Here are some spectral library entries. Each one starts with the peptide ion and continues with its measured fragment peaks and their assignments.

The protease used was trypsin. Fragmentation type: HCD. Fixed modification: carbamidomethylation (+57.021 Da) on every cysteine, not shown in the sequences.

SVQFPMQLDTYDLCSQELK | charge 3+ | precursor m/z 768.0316
```text
1. {159.1128, 39} a2
2. {169.1338, 15}
3. {175.1191, 9}
4. {187.1080, 28} b2
5. {197.1282, 12}
6. {201.1059, 9} PM-CO internal
7. {201.1237, 9} LD-CO internal
8. {229.0992, 11} PM internal
9. {229.1188, 9} LD internal
10. {231.1133, 9}
11. {237.1228, 11}
12. {260.1971, 11} y2
13. {268.1294, 9}
14. {277.1555, 8}
15. {315.1663, 50} b3
16. {345.1401, 8} SQE internal
17. {357.1583, 39} PMQ internal
18. {370.7063, 12}
19. {371.2315, 10} y3-H2O
20. {453.7405, 8}
21. {462.2369, 10} b4
22. {471.7539, 22}
23. {505.1721, 9} CSQE internal
24. {585.2680, 21} PMQLD internal
25. {604.3311, 29} y5
26. {657.3686, 36}
27. {691.3616, 11}
28. {758.4089, 8}
29. {764.3609, 35} y6
30. {845.4518, 11}
31. {877.4474, 28} y7
32. {942.5015, 100}
33. {992.4673, 43} y8
34. {994.4634, 10} y16(2+)
35. {1138.6289, 28}
36. {1155.5441, 16} y9
37. {1165.5991, 8}
38. {1256.5703, 12} y10
39. {1371.6173, 18} y11
40. {1484.7063, 8} y12
```
Assignment confidence: 99%

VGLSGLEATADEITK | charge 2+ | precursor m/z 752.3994
```text
1. {110.0718, 25}
2. {120.0811, 73}
3. {129.1026, 45} a2
4. {130.0868, 23} y1-NH3
5. {136.0760, 31}
6. {141.0658, 18}
7. {143.1181, 72}
8. {147.1129, 37} y1
9. {157.0973, 26} b2
10. {169.1338, 31}
11. {171.1130, 100}
12. {187.0716, 43}
13. {197.1290, 37}
14. {199.1079, 31}
15. {201.0902, 18}
16. {201.1222, 20}
17. {243.1343, 16}
18. {244.1658, 74}
19. {248.1611, 21} y2
20. {258.1093, 24}
21. {258.1450, 31} GLS internal
22. {270.1815, 16} b3
23. {286.1194, 17}
24. {300.1562, 25} GLE internal
25. {325.1880, 17}
26. {489.2498, 40}
27. {490.2897, 17} y4
28. {603.3265, 24}
29. {676.3552, 18} y6
30. {777.3982, 30} y7
31. {805.4109, 23}
32. {806.4387, 53}
33. {848.4385, 45} y8
34. {904.4782, 24}
35. {976.5541, 18}
36. {977.4773, 51} y9
37. {1033.5240, 26}
38. {1147.5861, 38} y11
39. {1204.6378, 32}
40. {1234.6179, 35} y12
```
Assignment confidence: 99%

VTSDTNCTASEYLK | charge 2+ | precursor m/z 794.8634
```text
1. {128.1070, 53}
2. {129.1022, 29} y1-H2O
3. {130.0866, 24} y1-NH3
4. {136.0755, 40} imm. Y
5. {138.0554, 21}
6. {147.1127, 49} y1
7. {173.1285, 100} a2
8. {175.1192, 45}
9. {183.1132, 65} b2-H2O
10. {184.0737, 31}
11. {186.0740, 17}
12. {201.1238, 63} b2
13. {203.0667, 19} SD internal
14. {217.0820, 23} DT internal
15. {223.1076, 20}
16. {260.1975, 35} y2
17. {270.1471, 24} b3-H2O
18. {286.1036, 27} TSD-H2O internal
19. {304.1153, 24} TSD internal
20. {369.1411, 33}
21. {376.1971, 30}
22. {380.1438, 20} SEY internal
23. {418.1551, 17} SDTN internal
24. {423.2603, 46} y3
25. {586.7893, 18}
26. {639.3374, 73} y5
27. {642.7839, 19} y11-NH3(2+)
28. {663.2286, 20}
29. {685.8016, 19} y12-H2O(2+)
30. {704.3712, 49}
31. {710.3749, 68} y6
32. {778.3892, 31}
33. {811.4214, 73} y7
34. {971.4517, 94} y8
35. {1085.4945, 60} y9
36. {1186.5483, 48} y10
37. {1302.5979, 24}
38. {1388.5909, 63} y12
39. {1389.5925, 67} y12 13C
40. {1427.0526, 22}
```
Assignment confidence: 99%

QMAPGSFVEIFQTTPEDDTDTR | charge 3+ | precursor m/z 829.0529
```text
1. {175.1200, 10} y1
2. {207.1130, 36} SF-CO internal
3. {235.1077, 13} SF internal
4. {260.1080, 11} b2
5. {276.1346, 16} FQ internal
6. {276.1669, 54} y2
7. {331.1442, 14} b3
8. {359.1728, 11}
9. {375.2365, 20}
10. {474.7003, 19} y8(2+)
11. {488.2549, 10} PGSFV internal
12. {490.2639, 17} IFQT internal
13. {492.2409, 15} y4
14. {603.3475, 15}
15. {607.2673, 15} y5
16. {617.2922, 25} PGSFVE internal
17. {719.3134, 12} b7
18. {722.2922, 15} y6
19. {730.3775, 14}
20. {732.3900, 14}
21. {834.4226, 26}
22. {851.3427, 8} y7
23. {861.4351, 22}
24. {929.4160, 10} b9-H2O
25. {933.4896, 22}
26. {947.4299, 19} b9
27. {948.3920, 100} y8
28. {950.3856, 13}
29. {990.4763, 33}
30. {1018.3595, 8}
31. {1046.5806, 11}
32. {1049.4421, 23} y9
33. {1060.5155, 9} b10
34. {1123.5118, 10}
35. {1125.4827, 12}
36. {1150.4847, 33} y10
37. {1252.4601, 10}
38. {1289.6631, 12}
39. {1381.5072, 22}
40. {1425.6310, 10} y12
```
Assignment confidence: 90%